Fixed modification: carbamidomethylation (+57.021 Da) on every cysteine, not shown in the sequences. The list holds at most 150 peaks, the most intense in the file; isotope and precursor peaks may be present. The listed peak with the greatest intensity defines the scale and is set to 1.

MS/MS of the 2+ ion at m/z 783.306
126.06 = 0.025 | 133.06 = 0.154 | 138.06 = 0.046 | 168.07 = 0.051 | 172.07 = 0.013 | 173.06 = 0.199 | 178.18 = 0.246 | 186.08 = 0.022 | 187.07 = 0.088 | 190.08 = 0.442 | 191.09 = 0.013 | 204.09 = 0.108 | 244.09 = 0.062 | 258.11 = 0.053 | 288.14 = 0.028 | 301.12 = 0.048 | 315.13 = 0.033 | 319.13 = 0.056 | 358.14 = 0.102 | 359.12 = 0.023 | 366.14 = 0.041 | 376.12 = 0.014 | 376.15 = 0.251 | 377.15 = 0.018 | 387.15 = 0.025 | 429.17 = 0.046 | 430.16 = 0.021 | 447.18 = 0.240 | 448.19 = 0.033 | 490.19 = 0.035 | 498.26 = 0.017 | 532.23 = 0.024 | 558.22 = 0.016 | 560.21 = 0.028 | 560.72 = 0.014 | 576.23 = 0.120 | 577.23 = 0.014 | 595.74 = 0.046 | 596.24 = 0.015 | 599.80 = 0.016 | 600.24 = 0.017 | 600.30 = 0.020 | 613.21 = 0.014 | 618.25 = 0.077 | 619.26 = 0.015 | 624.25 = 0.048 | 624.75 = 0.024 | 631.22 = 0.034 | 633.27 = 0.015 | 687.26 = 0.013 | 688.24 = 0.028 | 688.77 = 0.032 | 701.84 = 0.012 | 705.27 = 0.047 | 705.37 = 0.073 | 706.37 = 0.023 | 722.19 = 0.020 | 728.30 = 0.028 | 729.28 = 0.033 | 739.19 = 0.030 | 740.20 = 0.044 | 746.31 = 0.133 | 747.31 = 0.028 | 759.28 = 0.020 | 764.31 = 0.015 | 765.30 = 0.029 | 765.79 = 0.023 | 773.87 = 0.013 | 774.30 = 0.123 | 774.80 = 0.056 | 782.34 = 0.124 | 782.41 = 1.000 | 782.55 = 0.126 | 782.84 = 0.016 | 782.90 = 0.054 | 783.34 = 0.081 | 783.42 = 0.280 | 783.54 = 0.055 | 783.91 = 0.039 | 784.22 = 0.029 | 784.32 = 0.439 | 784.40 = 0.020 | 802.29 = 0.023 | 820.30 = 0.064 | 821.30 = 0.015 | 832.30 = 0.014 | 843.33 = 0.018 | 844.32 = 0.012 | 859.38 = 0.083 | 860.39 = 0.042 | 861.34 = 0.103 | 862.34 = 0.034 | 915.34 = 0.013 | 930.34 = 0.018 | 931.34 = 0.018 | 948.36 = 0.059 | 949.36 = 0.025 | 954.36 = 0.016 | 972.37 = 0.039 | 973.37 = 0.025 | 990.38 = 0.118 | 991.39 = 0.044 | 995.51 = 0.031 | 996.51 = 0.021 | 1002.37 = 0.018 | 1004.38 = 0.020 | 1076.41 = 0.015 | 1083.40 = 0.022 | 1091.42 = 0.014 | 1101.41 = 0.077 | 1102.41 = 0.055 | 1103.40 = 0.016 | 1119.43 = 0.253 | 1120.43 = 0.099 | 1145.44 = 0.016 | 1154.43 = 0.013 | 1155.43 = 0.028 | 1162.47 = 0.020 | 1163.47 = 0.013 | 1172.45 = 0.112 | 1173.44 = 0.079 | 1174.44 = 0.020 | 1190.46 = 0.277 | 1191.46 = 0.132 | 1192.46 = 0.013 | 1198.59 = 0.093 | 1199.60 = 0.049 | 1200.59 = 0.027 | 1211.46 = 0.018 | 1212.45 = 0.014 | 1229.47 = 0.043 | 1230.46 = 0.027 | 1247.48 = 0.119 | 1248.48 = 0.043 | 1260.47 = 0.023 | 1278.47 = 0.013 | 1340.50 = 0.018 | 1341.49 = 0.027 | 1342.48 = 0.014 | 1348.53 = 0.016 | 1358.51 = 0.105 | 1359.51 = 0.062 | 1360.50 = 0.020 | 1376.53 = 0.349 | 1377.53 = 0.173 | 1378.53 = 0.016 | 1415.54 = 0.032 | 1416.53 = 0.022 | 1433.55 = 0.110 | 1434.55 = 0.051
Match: WTSDQQDEEAGEGN (prob. 75%); else TWSDQQDEEAGEGN (prob. 25%)
Measured neutral mass: 1564.597 Da
Peak annotations (best match): y1 133.06 | y2-H2O 172.07 | y2-NH3 173.06 | int(GE) 187.07 | y2 190.08 | y2 isotope 191.09 | int(DQ) 244.09 | int(EAG) 258.11 | b2 288.14 | y3-H2O 301.12 | int(AGEG) 315.13 | y3 319.13 | y4-H2O 358.14 | y4-NH3 359.12 | y4 376.15 | y4 isotope 377.15 | int(EEAG) 387.15 | y5-H2O 429.17 | y5-NH3 430.16 | y5 447.18 | y5 isotope 448.19 | b4 490.19 | y6-H2O 558.22 | y6 576.23 | y6 isotope 577.23 | b5-H2O 600.24 | b5 618.25 | b5 isotope 619.26 | y7-H2O 687.26 | y7-NH3 688.24 | y7 705.27 | b6-H2O 728.30 | b6-NH3 729.28 | b6 746.31 | b6 isotope 747.31 | p-H2O^2+ 774.30 | p-H2O^2+ isotope 774.80 | y8-H2O 802.29 | y8 820.30 | y8 isotope 821.30 | b7-H2O 843.33 | b7 861.34 | b7 isotope 862.34 | y9-H2O 930.34 | y9-NH3 931.34 | y9 948.36 | y9 isotope 949.36 | b8-H2O 972.37 | b8 990.38 | b8 isotope 991.39 | y10 1076.41 | a9 1091.42 | b9-H2O 1101.41 | b9-H2O isotope 1102.41 | b9-H2O 2nd isotope 1103.40 | b9 1119.43 | b9 isotope 1120.43 | a10 1162.47 | a10 isotope 1163.47 | b10-H2O 1172.45 | b10 1190.46 | b10 isotope 1191.46 | b10 2nd isotope 1192.46 | b11-H2O 1229.47 | b11 1247.48 | b11 isotope 1248.48 | y12-H2O 1260.47 | y12 1278.47 | a12 1348.53 | b12-H2O 1358.51 | b12-H2O isotope 1359.51 | b12-H2O 2nd isotope 1360.50 | b12 1376.53 | b12 isotope 1377.53 | b12 2nd isotope 1378.53 | b13-H2O 1415.54 | b13-H2O isotope 1416.53 | b13 1433.55 | b13 isotope 1434.55

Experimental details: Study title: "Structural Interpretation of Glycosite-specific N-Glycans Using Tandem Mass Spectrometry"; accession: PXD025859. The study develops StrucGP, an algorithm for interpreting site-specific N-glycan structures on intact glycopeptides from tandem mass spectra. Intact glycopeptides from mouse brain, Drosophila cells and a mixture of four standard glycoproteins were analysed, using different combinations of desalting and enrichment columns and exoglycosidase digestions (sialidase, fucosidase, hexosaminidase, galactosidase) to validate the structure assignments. Experimental condition: organism: Mus musculus; material: brain; treatment: fucosidase. The digest was prepared with trypsin. Fragmentation: HCD; instrument: Orbitrap Fusion Lumos.